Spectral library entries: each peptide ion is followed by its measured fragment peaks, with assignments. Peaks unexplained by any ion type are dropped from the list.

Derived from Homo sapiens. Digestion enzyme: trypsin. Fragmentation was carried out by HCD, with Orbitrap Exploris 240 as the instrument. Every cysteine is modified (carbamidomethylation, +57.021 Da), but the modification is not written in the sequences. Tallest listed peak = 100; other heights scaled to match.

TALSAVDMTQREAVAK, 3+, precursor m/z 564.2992
101.071/15 immonium Q
102.055/4 immonium E
129.102/34 y(1)-H2O+
130.087/15 y(1)-NH3+
131.082/5 int SA-CO
145.097/100 a(2)+
147.113/36 y(1)+
159.076/17 int SA
173.092/71 b(2)+
187.108/8 int VD-CO
200.139/6 y(2)-H2O+
201.123/11 y(2)-NH3+
215.102/5 int VD
218.150/37 y(2)+
258.145/5 int SAV
268.165/4 b(3)-H2O+
286.141/4 int AVD
317.219/4 y(3)+
517.277/12 y(9)++
574.788/8 y(10)++
575.285/9 y(10)++ isotope
624.323/16 y(11)++
659.842/19 y(12)++
703.361/43 y(13)++
759.902/23 y(14)++
902.507/7 y(8)+
1033.540/11 y(9)+
1148.571/17 y(10)+
1301.637/4 y(12)-NH3+
Est. probability: 0.99

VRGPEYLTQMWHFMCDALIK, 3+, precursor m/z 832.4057
104.053/14 immonium M
110.071/86 immonium H
120.081/13 b(2)-NH3++
129.102/57 y(1)-H2O+
130.086/55 y(1)-NH3+
136.076/12 immonium Y
147.112/88 y(1)+
159.091/51 immonium W
230.113/11 int TQ
239.151/20 b(2)-NH3+
242.185/11 y(2)-H2O+
256.176/14 b(2)+
260.197/38 y(2)+
276.065/11 int CD
285.132/11 int HF
408.224/9 b(7)++
444.318/34 y(4)+
449.745/15 b(8)-H2O++
539.296/10 b(5)+
567.773/32 y(9)++
702.352/21 b(6)+
749.867/33 b(12)++
750.366/42 b(12)++ isotope
815.439/30 b(7)+
823.396/28 b(13)++
850.412/26 y(7)+
888.916/13 b(14)++
889.425/19 b(14)++ isotope
898.463/11 b(8)-H2O+
916.482/14 b(8)+
997.485/42 y(8)+
1026.456/56 b(16)++
1026.954/91 b(16)++ isotope
1044.536/21 b(9)+
1061.977/60 b(17)++
1062.474/100 b(17)++ isotope
1118.510/36 b(18)++
1119.014/55 b(18)++ isotope
1134.549/36 y(9)+
1147.591/12 a(10)+
1175.036/10 b(19)++
1175.574/46 b(10)+
1333.667/13 a(11)+
1361.668/49 b(11)+
Est. probability: 0.99

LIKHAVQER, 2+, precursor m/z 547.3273
101.071/21 immonium Q
102.055/12 immonium E
110.071/26 immonium H
112.087/19 immonium R-NH3
158.093/11 y(1)-NH3+
175.119/64 y(1)+
199.180/40 a(2)+
304.160/35 y(2)+
370.195/54 y(6)++
434.242/35 y(7)++
531.283/26 y(4)+
602.327/76 y(5)+
739.383/100 y(6)+
867.466/39 y(7)+
Est. probability: 0.99

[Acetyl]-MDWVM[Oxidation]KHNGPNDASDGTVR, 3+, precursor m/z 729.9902
104.053/17 immonium M
110.071/24 immonium H
146.063/26 a(1)+
159.091/100 immonium W
173.128/11 int TV-CO
174.058/25 b(1)+
175.119/23 y(1)+
201.123/7 int TV
252.108/6 int HN
274.118/20 int DW-CO
276.136/6 int M[Oxidation]K
289.085/9 b(2)+
302.112/16 int DW
401.180/6 int DWV
432.256/41 y(4)+
447.169/16 a(3)+
475.163/13 b(3)+
516.242/7 y(10)++
547.286/9 y(5)+
550.734/6 b(8)++
633.964/6 y(17)+++
634.312/32 y(6)+
661.791/7 y(13)-NH3++
670.304/15 y(13)++
705.352/32 y(7)+
724.310/8 prec-NH3+++
734.346/8 y(14)++
734.851/10 y(14)++ isotope
775.863/14 y(15)-CH4SO++
776.370/17 y(15)-CH4SO++ isotope
807.871/16 y(15)++
820.374/18 y(8)+
825.404/18 y(16)-CH4SO++
848.886/6 y(16)-NH3++
857.400/10 y(16)++
1031.473/11 y(10)+
1088.494/20 y(11)+
1202.536/10 y(12)+
Est. probability: 0.99